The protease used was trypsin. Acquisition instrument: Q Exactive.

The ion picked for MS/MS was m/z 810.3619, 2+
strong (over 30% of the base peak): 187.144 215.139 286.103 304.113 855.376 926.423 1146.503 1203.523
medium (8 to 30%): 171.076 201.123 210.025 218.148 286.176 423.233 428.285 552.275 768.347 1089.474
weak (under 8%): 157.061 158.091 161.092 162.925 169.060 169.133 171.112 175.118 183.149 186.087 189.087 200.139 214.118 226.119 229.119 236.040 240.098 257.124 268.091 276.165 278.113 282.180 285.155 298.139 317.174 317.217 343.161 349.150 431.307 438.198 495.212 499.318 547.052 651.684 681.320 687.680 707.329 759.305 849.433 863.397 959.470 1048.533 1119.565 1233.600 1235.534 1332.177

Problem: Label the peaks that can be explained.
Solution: 158.091 y1-NH3+; 161.092 a2+; 171.076 b2-H2O+; 171.112 internal LG; 175.118 y1+; 189.087 b2+; 201.123 internal DL-CO; 229.119 internal DL; 276.165 y2+; 278.113 internal GGY; 286.103 b3-H2O+; 304.113 b3+; 343.161 internal DLGG; 349.150 internal GGYA; 423.233 y3+; 552.275 y4+; 681.320 y5+; 768.347 y6+; 855.376 y7+; 926.423 y8+; 1089.474 y9+; 1146.503 y10+; 1203.523 y11+

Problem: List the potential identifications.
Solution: TSDLGGYASSEEFTR (firm)

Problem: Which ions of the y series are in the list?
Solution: y1, y2, y3, y4, y5, y6, y7, y8, y9, y10 and y11.